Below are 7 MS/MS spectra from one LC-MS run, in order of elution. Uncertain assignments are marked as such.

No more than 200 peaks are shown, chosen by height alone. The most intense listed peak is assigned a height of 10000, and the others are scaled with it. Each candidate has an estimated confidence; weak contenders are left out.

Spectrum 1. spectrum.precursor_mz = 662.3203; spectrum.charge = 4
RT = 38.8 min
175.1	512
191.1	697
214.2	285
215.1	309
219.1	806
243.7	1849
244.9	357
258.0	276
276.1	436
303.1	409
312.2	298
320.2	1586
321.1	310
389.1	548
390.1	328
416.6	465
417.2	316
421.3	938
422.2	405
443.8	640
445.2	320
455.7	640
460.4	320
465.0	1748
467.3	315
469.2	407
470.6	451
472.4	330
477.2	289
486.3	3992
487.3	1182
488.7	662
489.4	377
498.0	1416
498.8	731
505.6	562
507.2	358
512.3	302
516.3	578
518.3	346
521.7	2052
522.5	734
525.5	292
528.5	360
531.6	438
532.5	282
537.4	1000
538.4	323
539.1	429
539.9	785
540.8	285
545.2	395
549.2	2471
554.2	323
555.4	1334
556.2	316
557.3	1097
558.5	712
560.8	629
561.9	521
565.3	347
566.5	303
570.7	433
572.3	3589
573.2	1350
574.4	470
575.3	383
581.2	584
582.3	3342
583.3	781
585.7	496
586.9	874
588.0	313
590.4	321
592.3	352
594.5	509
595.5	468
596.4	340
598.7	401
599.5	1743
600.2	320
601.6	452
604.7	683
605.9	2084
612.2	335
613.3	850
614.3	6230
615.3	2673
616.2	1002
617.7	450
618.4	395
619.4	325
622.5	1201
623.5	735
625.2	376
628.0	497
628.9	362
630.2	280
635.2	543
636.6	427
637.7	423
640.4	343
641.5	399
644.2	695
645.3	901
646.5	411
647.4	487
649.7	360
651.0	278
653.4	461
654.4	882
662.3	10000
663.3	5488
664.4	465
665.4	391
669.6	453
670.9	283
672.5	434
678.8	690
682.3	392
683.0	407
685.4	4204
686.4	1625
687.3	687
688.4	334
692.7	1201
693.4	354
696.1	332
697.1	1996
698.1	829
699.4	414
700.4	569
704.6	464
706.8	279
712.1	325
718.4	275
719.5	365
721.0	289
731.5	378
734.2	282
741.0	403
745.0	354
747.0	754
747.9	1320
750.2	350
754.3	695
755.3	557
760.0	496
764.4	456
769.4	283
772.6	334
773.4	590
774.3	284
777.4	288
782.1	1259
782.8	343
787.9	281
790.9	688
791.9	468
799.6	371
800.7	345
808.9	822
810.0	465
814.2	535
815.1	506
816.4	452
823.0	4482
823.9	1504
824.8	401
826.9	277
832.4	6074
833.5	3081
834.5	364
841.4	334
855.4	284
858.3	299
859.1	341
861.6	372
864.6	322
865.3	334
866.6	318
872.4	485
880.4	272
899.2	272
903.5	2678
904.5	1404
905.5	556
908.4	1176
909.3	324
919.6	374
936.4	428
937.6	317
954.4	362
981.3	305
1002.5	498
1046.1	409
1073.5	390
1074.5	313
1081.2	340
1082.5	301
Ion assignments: 175.1 is y(1), 243.7 is y(4)++, 389.1 is y(3), 486.3 is y(4), 487.3 is y(4) 13C, 549.2 is b(14)+++, 557.3 is y(5), 572.3 is b(4), 573.2 is b(4) 13C, 605.9 is b(16)+++, 614.3 is y(6), 615.3 is y(6) 13C, 685.4 is y(7), 686.4 is y(7) 13C, 754.3 is b(13)++, 823.0 is b(14)++, 832.4 is y(8), 833.5 is y(8) 13C, 903.5 is y(9), 904.5 is y(9) 13C, 1002.5 is y(10)
Call: C(+47.98)TYRPAM(+15.99)EGPHTVHVAFAGAPITR (confidence 50%); or C(+47.98)TYRPAMEGP(+15.99)HTVHVAFAGAPITR (confidence 20%); or C(+47.98)TYRP(+15.99)AMEGPHTVHVAFAGAPITR (confidence 10%); or other (confidence 20%)

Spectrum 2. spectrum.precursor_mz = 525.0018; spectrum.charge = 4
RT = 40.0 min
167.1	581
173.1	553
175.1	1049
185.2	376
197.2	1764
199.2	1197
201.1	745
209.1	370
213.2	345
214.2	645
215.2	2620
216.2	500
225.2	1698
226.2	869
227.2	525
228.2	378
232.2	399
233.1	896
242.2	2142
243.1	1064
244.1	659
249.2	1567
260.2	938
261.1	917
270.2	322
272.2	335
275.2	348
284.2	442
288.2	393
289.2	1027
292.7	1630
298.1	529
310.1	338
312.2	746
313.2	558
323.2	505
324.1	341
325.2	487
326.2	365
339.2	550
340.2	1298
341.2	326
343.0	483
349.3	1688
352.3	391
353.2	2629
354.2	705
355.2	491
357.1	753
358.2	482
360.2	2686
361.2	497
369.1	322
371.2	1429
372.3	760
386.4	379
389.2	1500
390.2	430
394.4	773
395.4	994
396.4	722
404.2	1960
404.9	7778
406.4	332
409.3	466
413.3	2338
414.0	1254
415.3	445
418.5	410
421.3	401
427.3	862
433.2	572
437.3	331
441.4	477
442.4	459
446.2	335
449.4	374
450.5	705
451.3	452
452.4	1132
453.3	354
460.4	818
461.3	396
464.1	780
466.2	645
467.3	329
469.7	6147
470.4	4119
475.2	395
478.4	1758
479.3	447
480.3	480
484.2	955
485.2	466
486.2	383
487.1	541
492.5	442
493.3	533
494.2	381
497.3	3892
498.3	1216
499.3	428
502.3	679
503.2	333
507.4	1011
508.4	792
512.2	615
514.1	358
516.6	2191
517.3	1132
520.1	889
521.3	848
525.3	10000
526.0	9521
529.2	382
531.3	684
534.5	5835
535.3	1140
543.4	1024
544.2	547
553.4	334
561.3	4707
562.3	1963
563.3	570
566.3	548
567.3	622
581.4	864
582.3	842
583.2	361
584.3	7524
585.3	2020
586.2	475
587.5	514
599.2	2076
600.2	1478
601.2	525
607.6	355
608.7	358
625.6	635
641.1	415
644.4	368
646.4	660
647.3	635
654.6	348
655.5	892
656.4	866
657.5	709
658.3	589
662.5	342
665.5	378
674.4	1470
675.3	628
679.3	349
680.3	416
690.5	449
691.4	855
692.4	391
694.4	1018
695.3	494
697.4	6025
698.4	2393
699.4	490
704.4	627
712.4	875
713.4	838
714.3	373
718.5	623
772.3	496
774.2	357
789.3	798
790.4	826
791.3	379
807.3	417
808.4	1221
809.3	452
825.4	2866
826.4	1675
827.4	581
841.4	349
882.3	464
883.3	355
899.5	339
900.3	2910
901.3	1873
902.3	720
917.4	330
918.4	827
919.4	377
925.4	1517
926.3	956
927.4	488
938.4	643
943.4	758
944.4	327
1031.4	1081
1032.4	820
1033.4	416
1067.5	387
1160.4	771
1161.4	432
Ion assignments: 175.1 is y(1), 232.2 is a(2), 242.2 is b(2)-H2O, 260.2 is b(2), 289.2 is y(2), 360.2 is y(3), 371.2 is b(3)-H2O, 389.2 is b(3), 390.2 is b(3) 13C, 413.3 is y(7)++, 446.2 is b(4), 497.3 is y(4), 498.3 is y(4) 13C, 534.5 is y(9)++, 561.3 is b(5), 562.3 is b(5) 13C, 566.3 is y(5)-H2O, 584.3 is y(5), 585.3 is y(5) 13C, 655.5 is y(11)++, 674.4 is b(6), 675.3 is b(6) 13C, 697.4 is y(6), 698.4 is y(6) 13C, 712.4 is y(12)++, 808.4 is y(7)-NH3, 809.3 is y(7)-NH3 13C, 825.4 is y(7), 938.4 is y(8), 1067.5 is y(9)
Call: KMEGDLNE(-18.01)MEIQLSHANR (confidence 80%); or KMEGDLNEME(-18.01)IQLSHANR (confidence 5%)

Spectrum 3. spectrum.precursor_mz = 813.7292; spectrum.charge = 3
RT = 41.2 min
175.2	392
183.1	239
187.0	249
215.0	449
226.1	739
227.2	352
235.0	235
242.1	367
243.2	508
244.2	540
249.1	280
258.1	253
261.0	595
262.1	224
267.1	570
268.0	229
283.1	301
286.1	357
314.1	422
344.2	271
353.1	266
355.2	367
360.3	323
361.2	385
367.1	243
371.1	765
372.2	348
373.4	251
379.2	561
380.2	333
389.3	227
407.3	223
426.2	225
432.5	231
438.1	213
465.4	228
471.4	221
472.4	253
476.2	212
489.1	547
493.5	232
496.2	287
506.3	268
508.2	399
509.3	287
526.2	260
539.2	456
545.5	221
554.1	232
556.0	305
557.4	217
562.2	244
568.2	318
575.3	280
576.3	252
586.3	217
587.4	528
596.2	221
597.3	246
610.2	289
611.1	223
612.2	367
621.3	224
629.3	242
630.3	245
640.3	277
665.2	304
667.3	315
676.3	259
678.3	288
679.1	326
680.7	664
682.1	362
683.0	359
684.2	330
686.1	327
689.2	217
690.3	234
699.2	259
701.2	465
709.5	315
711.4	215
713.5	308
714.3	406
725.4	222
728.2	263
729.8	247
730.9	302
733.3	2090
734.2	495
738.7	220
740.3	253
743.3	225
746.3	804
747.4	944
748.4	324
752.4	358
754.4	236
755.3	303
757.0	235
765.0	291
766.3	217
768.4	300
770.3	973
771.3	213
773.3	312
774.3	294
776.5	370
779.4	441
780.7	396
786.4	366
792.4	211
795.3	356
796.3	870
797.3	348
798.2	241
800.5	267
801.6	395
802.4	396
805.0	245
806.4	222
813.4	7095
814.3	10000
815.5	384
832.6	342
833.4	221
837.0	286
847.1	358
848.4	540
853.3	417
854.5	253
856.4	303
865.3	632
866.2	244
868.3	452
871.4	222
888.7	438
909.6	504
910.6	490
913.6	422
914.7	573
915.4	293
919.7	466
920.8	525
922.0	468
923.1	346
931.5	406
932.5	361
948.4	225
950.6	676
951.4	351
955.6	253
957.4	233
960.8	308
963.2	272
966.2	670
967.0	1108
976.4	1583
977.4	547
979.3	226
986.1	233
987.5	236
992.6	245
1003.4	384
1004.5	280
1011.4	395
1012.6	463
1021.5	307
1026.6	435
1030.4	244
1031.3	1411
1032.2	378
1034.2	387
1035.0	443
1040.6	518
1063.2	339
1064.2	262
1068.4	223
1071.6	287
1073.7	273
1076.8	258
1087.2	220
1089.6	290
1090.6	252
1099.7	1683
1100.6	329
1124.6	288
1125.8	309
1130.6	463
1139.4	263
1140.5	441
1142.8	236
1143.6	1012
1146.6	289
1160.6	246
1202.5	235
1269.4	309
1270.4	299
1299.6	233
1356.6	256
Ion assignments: 242.1 is b(2), 261.0 is y(2), 360.3 is y(3), 379.2 is b(3), 508.2 is b(4), 621.3 is b(5), 680.7 is y(12)++, 733.3 is b(6)-NH3 or y(19)+++, 832.6 is b(14)++, 950.6 is b(8), 966.2 is y(17)++, 976.4 is b(17)++, 1031.3 is y(18)++, 1040.6 is b(18)++, 1099.7 is y(19)++
Call: LQHELEEAEERADIAESQ(+0.98)VNK (confidence 80%); or other (confidence 20%)

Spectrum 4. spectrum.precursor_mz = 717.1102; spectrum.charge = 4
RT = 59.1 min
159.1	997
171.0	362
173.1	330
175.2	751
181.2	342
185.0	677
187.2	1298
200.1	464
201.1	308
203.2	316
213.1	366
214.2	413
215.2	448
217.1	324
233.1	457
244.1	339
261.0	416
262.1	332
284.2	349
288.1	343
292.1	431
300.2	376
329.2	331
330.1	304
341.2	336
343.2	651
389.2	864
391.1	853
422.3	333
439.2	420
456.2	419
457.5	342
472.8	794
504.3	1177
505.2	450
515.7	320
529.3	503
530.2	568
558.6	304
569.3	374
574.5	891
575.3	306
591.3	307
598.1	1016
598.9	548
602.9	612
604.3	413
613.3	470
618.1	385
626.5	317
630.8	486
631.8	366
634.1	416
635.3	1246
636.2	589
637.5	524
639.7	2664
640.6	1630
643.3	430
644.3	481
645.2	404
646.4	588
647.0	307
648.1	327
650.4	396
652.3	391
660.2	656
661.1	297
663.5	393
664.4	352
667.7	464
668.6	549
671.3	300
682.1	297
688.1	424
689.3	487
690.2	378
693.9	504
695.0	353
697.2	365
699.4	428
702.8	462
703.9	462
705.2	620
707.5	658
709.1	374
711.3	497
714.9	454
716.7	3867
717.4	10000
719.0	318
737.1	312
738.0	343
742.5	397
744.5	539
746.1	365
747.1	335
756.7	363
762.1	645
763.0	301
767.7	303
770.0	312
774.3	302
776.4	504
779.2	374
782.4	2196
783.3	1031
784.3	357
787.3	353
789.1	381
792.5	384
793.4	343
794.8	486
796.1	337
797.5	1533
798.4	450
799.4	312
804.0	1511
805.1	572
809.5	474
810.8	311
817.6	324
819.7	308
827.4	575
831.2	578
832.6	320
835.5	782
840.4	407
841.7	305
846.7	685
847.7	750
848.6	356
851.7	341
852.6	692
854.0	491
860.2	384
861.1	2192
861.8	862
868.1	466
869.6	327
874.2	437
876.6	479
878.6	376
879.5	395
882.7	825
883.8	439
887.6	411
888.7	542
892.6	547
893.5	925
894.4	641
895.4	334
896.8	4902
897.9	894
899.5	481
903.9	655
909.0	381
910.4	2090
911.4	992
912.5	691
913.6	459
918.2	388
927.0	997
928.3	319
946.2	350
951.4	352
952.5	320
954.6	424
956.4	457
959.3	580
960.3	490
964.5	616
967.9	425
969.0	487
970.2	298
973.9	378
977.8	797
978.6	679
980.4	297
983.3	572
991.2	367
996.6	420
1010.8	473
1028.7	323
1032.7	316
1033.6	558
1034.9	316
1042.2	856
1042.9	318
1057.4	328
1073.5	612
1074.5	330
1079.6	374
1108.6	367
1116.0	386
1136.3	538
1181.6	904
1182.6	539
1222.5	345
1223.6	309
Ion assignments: 175.2 is y(1), 391.1 is y(3), 504.3 is y(4), 505.2 is y(4) 13C, 613.3 is b(5), 635.3 is y(5), 636.2 is y(5) 13C, 782.4 is y(6), 783.3 is y(6) 13C, 804.0 is b(14)++, 831.2 is y(14)++, 861.1 is b(15)++, 896.8 is b(16)++, 910.4 is y(7), 911.4 is y(7) 13C, 1042.2 is b(18)++, 1073.5 is y(8), 1074.5 is y(8) 13C
Call: KRQEAPPHIFSISDNAYQFMLTDR selected as M+1 (confidence 90%)
Mods: none
Bonds covered: 11 of 23
Residues whose order the peaks leave open: K1-A5, P6-F10, S11-D14, T22-D23

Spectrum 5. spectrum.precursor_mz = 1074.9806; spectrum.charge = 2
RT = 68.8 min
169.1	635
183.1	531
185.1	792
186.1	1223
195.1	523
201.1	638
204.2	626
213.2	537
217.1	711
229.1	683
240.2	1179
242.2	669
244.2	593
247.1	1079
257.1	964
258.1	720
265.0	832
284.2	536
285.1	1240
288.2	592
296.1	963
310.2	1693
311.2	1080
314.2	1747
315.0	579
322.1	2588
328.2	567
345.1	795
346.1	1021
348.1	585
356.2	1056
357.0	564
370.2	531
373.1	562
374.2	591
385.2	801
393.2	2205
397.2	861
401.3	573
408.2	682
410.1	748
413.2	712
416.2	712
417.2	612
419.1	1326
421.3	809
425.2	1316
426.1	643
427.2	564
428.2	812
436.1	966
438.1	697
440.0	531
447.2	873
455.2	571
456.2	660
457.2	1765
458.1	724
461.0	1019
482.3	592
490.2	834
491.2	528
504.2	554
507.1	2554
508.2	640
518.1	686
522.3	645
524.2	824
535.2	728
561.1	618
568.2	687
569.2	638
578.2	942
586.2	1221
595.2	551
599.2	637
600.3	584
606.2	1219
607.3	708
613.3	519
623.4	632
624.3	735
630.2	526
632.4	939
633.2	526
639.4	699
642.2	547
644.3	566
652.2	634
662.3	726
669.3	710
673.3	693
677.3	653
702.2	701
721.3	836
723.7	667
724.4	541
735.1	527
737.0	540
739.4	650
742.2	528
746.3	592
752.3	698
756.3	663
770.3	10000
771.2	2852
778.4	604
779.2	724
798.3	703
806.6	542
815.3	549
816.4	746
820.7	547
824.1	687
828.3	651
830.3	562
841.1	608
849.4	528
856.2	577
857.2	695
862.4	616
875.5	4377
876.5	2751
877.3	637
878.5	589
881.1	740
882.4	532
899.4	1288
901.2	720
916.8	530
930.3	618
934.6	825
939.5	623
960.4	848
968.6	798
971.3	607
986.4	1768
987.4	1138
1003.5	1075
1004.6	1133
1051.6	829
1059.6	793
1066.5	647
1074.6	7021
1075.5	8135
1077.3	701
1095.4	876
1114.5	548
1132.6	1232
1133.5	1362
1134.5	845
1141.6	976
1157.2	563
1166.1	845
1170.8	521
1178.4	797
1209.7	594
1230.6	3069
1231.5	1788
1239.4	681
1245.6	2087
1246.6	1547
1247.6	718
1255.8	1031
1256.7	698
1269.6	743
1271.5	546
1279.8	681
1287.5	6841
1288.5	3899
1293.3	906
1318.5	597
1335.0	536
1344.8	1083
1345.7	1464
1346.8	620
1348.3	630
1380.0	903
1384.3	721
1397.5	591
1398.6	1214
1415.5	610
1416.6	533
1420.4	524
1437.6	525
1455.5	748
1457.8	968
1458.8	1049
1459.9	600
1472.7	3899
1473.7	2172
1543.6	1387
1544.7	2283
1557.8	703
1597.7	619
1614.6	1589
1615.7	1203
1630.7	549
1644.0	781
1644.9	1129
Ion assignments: 310.2 is y(2), 322.1 is b(3), 393.2 is a(4), 421.3 is b(4), 457.2 is y(3), 458.1 is y(3) 13C, 507.1 is a(5), 518.1 is b(5)-NH3, 535.2 is b(5), 578.2 is a(6), 586.2 is y(4), 606.2 is b(6), 673.3 is y(5), 677.3 is b(7), 752.3 is y(6)-H2O, 770.3 is y(6), 771.2 is y(6) 13C, 862.4 is b(9), 899.4 is y(7), 986.4 is y(8), 987.4 is y(8) 13C, 1133.5 is y(9), 1134.5 is y(9) 13C, 1230.6 is y(10), 1231.5 is y(10) 13C, 1269.6 is y(11)-H2O, 1287.5 is y(11), 1288.5 is y(11) 13C, 1398.6 is y(12)-NH3, 1415.5 is y(12), 1416.6 is y(12) 13C, 1472.7 is y(13), 1473.7 is y(13) 13C, 1543.6 is y(14), 1597.7 is y(15)-NH3, 1614.6 is y(15), 1615.7 is y(15) 13C
Call: VC(+47.98)AVNAAGQGPFSEPSEFYK (confidence 70%); or other (confidence 30%)

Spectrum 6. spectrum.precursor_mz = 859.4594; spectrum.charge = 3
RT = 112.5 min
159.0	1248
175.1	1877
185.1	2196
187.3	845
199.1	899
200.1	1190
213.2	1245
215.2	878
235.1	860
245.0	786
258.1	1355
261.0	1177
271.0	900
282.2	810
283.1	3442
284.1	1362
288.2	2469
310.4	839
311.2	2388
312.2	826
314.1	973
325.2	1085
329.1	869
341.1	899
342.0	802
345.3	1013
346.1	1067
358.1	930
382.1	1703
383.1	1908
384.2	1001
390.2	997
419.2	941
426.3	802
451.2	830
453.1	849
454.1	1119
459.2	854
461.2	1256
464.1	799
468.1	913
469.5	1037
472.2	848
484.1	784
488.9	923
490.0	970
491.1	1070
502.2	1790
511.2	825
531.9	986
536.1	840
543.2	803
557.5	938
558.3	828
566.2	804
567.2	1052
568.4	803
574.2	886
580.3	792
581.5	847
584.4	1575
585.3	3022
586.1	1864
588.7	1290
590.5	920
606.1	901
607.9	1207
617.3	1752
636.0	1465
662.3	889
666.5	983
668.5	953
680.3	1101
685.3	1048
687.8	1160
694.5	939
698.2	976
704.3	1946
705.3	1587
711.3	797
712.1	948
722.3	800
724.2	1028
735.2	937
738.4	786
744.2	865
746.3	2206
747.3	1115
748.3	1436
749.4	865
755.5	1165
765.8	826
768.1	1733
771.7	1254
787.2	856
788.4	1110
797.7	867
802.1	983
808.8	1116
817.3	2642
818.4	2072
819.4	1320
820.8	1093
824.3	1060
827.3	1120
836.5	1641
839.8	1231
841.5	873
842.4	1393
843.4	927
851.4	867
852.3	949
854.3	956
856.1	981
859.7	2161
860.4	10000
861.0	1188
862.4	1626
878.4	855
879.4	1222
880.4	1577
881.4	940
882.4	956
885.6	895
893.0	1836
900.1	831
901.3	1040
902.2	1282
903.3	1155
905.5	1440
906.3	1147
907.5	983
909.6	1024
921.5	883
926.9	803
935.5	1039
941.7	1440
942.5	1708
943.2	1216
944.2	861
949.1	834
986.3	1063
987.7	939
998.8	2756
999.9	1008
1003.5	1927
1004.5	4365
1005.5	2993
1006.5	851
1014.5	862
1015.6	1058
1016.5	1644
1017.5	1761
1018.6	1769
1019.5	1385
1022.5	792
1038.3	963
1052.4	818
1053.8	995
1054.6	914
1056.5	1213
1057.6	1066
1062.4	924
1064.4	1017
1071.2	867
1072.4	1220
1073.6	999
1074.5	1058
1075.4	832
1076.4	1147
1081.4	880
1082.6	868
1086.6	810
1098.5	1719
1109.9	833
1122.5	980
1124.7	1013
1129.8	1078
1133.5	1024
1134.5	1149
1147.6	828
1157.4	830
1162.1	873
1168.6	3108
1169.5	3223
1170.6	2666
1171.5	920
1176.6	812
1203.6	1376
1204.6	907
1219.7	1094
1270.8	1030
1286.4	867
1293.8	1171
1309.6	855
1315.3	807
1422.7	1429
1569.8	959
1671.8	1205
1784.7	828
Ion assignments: nothing assigned
Call: none found

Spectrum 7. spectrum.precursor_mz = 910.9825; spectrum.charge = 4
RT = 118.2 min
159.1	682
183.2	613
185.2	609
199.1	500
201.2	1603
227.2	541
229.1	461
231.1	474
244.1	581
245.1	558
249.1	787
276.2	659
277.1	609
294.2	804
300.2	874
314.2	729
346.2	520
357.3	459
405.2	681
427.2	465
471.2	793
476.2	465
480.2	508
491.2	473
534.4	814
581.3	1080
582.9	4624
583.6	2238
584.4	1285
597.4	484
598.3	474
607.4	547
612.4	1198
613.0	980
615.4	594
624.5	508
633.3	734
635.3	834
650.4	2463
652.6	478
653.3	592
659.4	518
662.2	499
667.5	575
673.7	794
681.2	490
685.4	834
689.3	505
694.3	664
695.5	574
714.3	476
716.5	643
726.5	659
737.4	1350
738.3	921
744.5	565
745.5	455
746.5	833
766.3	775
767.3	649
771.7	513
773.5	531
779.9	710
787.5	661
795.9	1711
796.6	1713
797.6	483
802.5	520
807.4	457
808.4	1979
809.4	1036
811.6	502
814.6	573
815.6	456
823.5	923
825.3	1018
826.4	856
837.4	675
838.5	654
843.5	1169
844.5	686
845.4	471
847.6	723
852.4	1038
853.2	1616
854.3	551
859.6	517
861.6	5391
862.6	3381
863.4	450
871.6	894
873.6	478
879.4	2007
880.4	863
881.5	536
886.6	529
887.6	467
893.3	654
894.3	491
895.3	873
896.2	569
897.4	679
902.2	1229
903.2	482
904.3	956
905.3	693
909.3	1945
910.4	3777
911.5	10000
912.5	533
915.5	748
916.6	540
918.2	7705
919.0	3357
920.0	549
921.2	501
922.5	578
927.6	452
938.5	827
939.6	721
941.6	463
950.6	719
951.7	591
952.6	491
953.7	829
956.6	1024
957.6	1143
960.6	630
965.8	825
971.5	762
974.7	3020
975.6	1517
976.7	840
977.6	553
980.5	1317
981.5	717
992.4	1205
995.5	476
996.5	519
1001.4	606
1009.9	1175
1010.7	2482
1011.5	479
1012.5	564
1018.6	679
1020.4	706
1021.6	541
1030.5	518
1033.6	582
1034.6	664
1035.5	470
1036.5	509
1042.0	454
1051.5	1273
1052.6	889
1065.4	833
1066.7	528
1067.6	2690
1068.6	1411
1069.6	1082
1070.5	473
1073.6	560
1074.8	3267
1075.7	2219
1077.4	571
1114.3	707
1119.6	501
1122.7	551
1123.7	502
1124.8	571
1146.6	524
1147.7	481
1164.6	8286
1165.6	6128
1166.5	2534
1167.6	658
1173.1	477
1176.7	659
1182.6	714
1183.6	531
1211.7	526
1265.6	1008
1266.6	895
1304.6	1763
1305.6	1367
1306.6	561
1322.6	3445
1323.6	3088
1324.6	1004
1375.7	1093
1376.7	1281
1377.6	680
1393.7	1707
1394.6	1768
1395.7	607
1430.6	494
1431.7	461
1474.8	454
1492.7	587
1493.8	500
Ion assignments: 159.1 is imm W, 249.1 is a(2), 294.2 is y(2), 405.2 is b(3), 480.2 is y(3), 581.3 is y(4), 582.9 is y(9)++, 615.4 is b(5), 694.3 is y(5), 744.5 is b(6), 746.5 is b(12)++, 795.9 is b(13)++, 823.5 is y(6), 843.5 is b(7), 844.5 is b(7) 13C, 861.6 is b(14)++, 918.2 is b(15)++, 938.5 is b(8)-H2O, 956.6 is b(8), 974.7 is b(16)++, 1067.6 is y(8), 1068.6 is y(8) 13C, 1074.8 is b(18)++, 1164.6 is y(9), 1165.6 is y(9) 13C, 1265.6 is y(10), 1266.6 is y(10) 13C, 1304.6 is y(11)-H2O, 1305.6 is y(11)-H2O 13C, 1322.6 is y(11), 1323.6 is y(11) 13C, 1375.7 is y(12)-H2O, 1376.7 is b(11), 1377.6 is b(11) 13C, 1393.7 is y(12), 1394.6 is y(12) 13C, 1492.7 is y(13), 1493.8 is y(13) 13C
Call: EFKPIEVLKEYDVMLLAEVAGTPPFEITWFK selected as M+1 (confidence 99%)
Mods: none
Bonds covered: 22 of 30
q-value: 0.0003
Residues whose order the peaks leave open: E1-K3, P4-I5, K9-Y11, A17-E18, P24-F25, F30-K31

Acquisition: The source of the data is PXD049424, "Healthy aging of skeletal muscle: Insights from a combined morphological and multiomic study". Organism of origin: Homo sapiens. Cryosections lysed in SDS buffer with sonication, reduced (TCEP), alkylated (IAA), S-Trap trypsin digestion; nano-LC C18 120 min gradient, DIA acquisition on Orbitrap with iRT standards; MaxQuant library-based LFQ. Sample details: material: skeletal muscle biopsy; clinical group: healthy (no neuromuscular disorder); extract: whole tissue protein lysate, tryptic digest. Protease used: trypsin. Note that the data were acquired on Orbitrap Fusion Lumos with HCD fragmentation. Fragments were measured at unit resolution, so match them within 0.5 m/z.